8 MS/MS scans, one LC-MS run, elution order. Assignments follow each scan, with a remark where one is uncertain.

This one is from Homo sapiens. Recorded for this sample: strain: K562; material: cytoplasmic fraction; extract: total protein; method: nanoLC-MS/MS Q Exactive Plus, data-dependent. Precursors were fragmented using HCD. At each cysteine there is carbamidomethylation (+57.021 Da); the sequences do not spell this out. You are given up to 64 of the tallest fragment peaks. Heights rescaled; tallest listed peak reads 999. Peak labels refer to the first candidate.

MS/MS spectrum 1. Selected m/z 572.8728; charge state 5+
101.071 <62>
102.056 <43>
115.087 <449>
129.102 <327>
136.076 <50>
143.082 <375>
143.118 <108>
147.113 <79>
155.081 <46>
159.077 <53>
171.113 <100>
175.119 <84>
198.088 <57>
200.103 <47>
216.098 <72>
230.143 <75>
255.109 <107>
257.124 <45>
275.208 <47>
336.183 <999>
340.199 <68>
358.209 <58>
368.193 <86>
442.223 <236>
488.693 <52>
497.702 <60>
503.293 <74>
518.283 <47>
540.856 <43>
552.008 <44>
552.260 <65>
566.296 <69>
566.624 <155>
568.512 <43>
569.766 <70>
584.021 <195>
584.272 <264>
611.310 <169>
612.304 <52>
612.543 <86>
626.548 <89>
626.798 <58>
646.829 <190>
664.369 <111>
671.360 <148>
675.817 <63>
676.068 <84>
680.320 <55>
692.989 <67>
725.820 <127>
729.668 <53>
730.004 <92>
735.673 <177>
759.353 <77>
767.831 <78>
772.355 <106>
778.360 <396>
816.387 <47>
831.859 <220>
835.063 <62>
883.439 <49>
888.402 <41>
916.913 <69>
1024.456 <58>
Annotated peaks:
mz,ion
175.119,y1
230.143,y4^2+
671.360,y6
336.183,y6^2+
883.439,y8
442.223,y8^2+
692.989,y19^3+
735.673,y21^3+
759.353,y22^3+
778.360,y23^3+
835.063,y25^3+
143.082,b2
200.103,b3
257.124,b4
115.087,a2
143.118,int. GL-28
159.077,int. GT
171.113,int. GL
198.088,int. GGT-18
216.098,int. GGT
136.076,Imm-Y
Best match: AAGGTGLGAGASYGSAADRDRDPDPDRAGR (confidence 0.90)
Mods: none | Share of listed intensity explained: 49% | Order not fixed by the main ion series: G6-L7, G10-A11, S12-D22, P23-D24, P25-D26, R27-G29

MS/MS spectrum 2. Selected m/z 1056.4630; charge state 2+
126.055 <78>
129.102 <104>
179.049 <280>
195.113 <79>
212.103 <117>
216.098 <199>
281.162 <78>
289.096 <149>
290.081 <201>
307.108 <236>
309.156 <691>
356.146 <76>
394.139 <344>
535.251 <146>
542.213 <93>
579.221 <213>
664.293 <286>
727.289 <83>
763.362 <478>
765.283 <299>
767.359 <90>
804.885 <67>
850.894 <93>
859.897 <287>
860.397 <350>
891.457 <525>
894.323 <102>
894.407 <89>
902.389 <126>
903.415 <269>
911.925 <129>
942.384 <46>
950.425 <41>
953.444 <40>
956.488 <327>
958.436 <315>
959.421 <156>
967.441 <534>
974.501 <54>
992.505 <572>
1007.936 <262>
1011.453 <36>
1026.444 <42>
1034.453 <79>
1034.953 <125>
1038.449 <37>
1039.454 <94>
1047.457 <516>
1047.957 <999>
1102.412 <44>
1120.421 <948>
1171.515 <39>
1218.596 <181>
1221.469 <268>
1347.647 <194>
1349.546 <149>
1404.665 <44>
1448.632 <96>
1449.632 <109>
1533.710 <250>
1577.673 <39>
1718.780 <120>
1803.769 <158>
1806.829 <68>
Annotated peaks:
mz,ion
179.049,y1
307.108,y2
394.139,y3
579.221,y5
765.283,y7
894.323,y8
1120.421,y10
1221.469,y11
1448.632,y13
1577.673,y14
1803.769,y16
902.389,y16^2+
1007.936,y18^2+
195.113,b2
309.156,b3
535.251,b5
664.293,b6
763.362,b7
891.457,b8
992.505,b9
1218.596,b11
1347.647,b12
1404.665,b13
1533.710,b14
767.359,b14^2+
1718.780,b16
859.897,b16^2+
903.415,b17^2+
967.441,b18^2+
289.096,y2-18
290.081,y2-17
1102.412,y10-18
974.501,b9-18
850.894,b16-18^2+
894.407,b17-18^2+
958.436,b18-18^2+
281.162,a3
1047.457,prec-18^2+
1047.957,prec-17^2+
212.103,int. PN
216.098,int. QS
356.146,int. PEE
542.213,int. PEEGE
860.397,b16^2+ isotope
1449.632,y13 isotope
Best match: PPNPEEVKTPEEGEGQSQC (confidence 0.99)
Mods: only the fixed ones | Share of listed intensity explained: 87% | Order not fixed by the main ion series: P4-E5, P10-E11, G15-Q16

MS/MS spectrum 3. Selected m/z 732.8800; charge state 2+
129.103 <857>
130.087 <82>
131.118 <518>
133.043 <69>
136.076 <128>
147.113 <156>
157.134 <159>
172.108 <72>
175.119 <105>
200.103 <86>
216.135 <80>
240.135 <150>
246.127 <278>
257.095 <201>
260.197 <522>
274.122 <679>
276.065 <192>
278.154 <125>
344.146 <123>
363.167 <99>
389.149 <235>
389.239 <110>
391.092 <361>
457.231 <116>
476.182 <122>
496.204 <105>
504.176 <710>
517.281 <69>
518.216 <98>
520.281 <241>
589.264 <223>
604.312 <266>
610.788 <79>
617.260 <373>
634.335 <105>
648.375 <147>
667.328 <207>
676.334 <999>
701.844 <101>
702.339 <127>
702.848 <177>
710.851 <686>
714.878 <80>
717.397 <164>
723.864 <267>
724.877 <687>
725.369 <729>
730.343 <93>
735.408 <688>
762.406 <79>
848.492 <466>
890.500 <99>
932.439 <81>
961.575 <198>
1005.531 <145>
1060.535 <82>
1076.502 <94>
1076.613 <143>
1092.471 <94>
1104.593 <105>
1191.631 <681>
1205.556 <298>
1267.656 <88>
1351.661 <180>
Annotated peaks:
mz,ion
260.197,y2
389.239,y3
520.281,y4
648.375,y5
735.408,y6
848.492,y7
961.575,y8
1191.631,y10
1351.661,y11
676.334,y11^2+
274.122,b2
389.149,b3
504.176,b4
617.260,b5
730.343,b6
1205.556,b10
667.328,b11^2+
717.397,y6-18
246.127,a2
476.182,a4
589.264,a5
723.864,prec-18^2+
216.135,int. SK
276.065,int. CD
344.146,int. DDL
391.092,int. CDD
457.231,int. DDLI
517.281,int. KMEK
133.043,Imm-C(cam)
Best match: ICDDLISKMEKI (confidence 0.90)
Mods: only the fixed ones | Share of listed intensity explained: 56% | Order not fixed by the main ion series: none

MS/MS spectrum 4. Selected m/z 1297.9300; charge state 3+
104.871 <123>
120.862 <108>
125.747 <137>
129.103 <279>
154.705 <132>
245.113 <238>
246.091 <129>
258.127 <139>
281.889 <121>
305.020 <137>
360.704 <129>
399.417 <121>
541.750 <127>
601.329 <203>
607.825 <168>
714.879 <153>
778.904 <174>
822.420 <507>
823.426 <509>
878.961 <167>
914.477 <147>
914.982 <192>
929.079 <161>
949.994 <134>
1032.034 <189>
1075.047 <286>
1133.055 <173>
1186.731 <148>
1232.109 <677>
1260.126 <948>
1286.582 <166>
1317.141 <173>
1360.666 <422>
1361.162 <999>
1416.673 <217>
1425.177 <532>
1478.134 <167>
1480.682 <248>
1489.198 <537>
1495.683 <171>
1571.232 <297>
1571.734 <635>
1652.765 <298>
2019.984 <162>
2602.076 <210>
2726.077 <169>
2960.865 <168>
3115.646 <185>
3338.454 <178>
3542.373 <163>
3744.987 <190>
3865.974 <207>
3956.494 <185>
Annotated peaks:
mz,ion
601.329,y5
607.825,y10^2+
714.879,y12^2+
778.904,y13^2+
822.420,y14^2+
878.961,y15^2+
914.477,y16^2+
949.994,y17^2+
1075.047,y19^2+
1260.126,y23^2+
1317.141,y24^2+
1360.666,y25^2+
1425.177,y26^2+
1571.232,y28^2+
1652.765,y29^2+
1416.673,y26-17^2+
1480.682,y27-18^2+
129.103,a2
914.982,y16^2+ isotope
1361.162,y25^2+ isotope
1571.734,y28^2+ isotope
Best match: GVMNGEYYQ[Deamidated]ESNGPTDSYAAISQVDRLQSEPESIR (confidence 0.50); else GVMNGEYYQESNGPTDSYAAISQVDRLQSEPESIR as its M+1 isotope (confidence 0.20); else GVMN[Deamidated]GEYYQESNGPTDSYAAISQVDRLQSEPESIR (confidence 0.15)

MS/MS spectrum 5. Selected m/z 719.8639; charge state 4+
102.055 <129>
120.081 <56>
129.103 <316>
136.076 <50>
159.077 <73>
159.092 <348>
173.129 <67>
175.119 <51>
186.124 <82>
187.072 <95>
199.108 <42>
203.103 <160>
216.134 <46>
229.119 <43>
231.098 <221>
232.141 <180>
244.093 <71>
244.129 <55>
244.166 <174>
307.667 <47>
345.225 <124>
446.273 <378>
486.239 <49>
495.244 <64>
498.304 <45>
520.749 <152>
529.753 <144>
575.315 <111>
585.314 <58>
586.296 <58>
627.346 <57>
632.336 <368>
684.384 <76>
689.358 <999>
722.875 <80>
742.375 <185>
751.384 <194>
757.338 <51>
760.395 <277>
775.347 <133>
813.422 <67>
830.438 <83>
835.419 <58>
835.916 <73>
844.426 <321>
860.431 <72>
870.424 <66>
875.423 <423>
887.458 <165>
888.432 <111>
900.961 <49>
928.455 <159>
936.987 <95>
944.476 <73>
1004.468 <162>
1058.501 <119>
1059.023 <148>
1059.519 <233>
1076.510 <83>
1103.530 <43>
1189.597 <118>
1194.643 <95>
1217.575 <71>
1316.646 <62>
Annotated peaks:
mz,ion
175.119,y1
232.141,y2
345.225,y3
446.273,y4
575.315,y5
632.336,y6
689.358,y7
760.395,y8
875.423,y9
1004.468,y10
1103.530,y11
1217.575,y12
1316.646,y13
722.875,y14^2+
751.384,y15^2+
844.426,y16^2+
900.961,y17^2+
944.476,y18^2+
231.098,b2
775.347,b7
888.432,b8
495.244,b9^2+
1076.510,b10
1189.597,b11
830.438,b15^2+
887.458,b16^2+
936.987,b17^2+
1059.023,b19^2+
307.667,y6-18^2+
835.419,y16-18^2+
835.916,y16-17^2+
757.338,b7-18
870.424,b8-18
486.239,b9-18^2+
1058.501,b10-18
529.753,b10-18^2+
586.296,b11-18^2+
203.103,a2
860.431,a8
159.077,int. DA-28
186.124,int. GK
187.072,int. DA
216.134,int. DK-28
229.119,int. VE
244.093,int. DAG
244.129,int. DK
102.055,Imm-E
159.092,Imm-W
1059.519,b19^2+ isotope
Best match: TEEDKATITSLWGKVNVEDAGGETLGR (confidence 0.99)
Mods: none | Share of listed intensity explained: 82% | Order not fixed by the main ion series: T1-E2, E3-T7

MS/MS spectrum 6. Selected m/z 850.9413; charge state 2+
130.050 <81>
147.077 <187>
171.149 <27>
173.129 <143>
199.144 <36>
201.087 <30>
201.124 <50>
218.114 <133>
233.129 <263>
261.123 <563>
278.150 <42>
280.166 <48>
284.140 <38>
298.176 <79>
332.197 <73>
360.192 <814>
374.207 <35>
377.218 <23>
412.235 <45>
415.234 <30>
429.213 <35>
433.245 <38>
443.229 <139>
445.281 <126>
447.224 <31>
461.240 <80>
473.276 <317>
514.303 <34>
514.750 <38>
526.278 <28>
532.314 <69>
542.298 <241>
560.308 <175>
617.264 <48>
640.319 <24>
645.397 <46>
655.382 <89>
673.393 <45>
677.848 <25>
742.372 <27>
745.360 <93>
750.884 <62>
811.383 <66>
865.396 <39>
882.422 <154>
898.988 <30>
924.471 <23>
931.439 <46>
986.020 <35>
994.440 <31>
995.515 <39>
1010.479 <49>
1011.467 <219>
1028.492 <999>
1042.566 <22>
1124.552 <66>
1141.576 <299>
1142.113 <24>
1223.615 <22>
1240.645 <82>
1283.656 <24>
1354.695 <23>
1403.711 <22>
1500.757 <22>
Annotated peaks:
mz,ion
147.077,y1
218.114,y2
617.264,y6
745.360,y7
931.439,y8
1028.492,y9
514.750,y9^2+
1141.576,y10
1240.645,y11
1403.711,y12
1500.757,y13
750.884,y13^2+
201.124,b2
298.176,b3
461.240,b4
560.308,b5
673.393,b6
130.050,y1-17
201.087,y2-17
1011.467,y9-17
1124.552,y10-17
1223.615,y11-17
742.372,y13-17^2+
280.166,b3-18
443.229,b4-18
542.298,b5-18
655.382,b6-18
173.129,a2
433.245,a4
532.314,a5
645.397,a6
233.129,int. PY-28
261.123,int. PY
284.140,int. PW
360.192,int. PYV
374.207,int. LPY
412.235,int. PWK
473.276,int. LPYV
526.278,int. PWKN
640.319,int. PWKNN
Best match: SLPYVLPWKNNGNAQ (confidence 0.99)
Mods: none | Share of listed intensity explained: 85% | Order not fixed by the main ion series: S1-L2, N10-N13

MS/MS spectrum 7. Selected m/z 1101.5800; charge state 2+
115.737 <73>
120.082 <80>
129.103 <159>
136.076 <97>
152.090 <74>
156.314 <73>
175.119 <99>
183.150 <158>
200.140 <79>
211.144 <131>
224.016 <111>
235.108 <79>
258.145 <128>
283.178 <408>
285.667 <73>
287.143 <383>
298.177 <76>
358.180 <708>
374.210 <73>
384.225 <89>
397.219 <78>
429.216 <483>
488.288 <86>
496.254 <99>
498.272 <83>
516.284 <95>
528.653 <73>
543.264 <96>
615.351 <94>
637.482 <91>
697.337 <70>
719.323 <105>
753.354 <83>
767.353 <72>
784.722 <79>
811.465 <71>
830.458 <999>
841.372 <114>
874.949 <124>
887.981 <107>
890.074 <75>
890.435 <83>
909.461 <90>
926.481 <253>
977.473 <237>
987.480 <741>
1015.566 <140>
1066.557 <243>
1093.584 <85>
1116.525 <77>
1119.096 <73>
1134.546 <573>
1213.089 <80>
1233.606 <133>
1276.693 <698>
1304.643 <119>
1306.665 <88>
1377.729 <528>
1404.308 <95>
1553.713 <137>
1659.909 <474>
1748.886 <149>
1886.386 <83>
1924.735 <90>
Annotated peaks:
mz,ion
175.119,y1
496.254,y4
753.354,y6
1066.557,y9
1276.693,y11
1377.729,y12
1659.909,y15
830.458,y15^2+
287.143,b2
358.180,b3
429.216,b4
543.264,b5
697.337,b7
926.481,b9
909.461,b9-17
183.150,int. PI-28
211.144,int. PI
283.178,int. PGK
298.177,int. PIS
384.225,int. PGKT
397.219,int. NPGK
136.076,Imm-Y
Best match: [Acetyl]-MLAANPGKTPISLLQEYGTR (confidence 0.99)
Mods: acetylation on the N-terminus | Share of listed intensity explained: 55% | Order not fixed by the main ion series: M1-L2, P6-G7, P10-I11, S12-L14, Q15-E16, Y17-T19

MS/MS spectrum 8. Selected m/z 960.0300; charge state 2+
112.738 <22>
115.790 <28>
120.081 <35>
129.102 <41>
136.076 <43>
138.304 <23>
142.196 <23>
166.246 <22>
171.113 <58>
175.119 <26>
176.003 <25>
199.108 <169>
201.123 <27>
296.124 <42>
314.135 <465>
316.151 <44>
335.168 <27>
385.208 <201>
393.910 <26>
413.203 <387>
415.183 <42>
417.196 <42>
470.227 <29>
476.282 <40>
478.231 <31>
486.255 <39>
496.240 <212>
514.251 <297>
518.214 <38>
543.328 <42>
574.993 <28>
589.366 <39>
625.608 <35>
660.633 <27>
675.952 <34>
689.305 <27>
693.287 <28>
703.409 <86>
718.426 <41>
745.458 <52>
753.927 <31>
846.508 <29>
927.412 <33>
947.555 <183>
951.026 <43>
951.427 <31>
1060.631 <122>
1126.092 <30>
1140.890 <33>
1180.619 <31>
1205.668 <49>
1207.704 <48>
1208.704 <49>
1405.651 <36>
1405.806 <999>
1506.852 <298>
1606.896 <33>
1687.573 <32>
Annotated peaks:
mz,ion
175.119,y1
476.282,y4
589.366,y5
745.458,y7
846.508,y8
947.555,y9
1060.631,y10
1207.704,y11
1405.806,y13
703.409,y13^2+
1506.852,y14
753.927,y14^2+
199.108,b2
314.135,b3
413.203,b4
514.251,b5
296.124,b3-18
496.240,b5-18
171.113,a2
385.208,a4
486.255,a5
951.026,prec-18^2+
201.123,int. VT
316.151,int. TDV
417.196,int. TDVT
120.081,Imm-F
1208.704,y11 isotope
Best match: PTDVTPTFLTTGVLSTLR (confidence 0.99)
Mods: none | Share of listed intensity explained: 80% | Order not fixed by the main ion series: P1-T2, P6-T7, G12-V13, S15-L17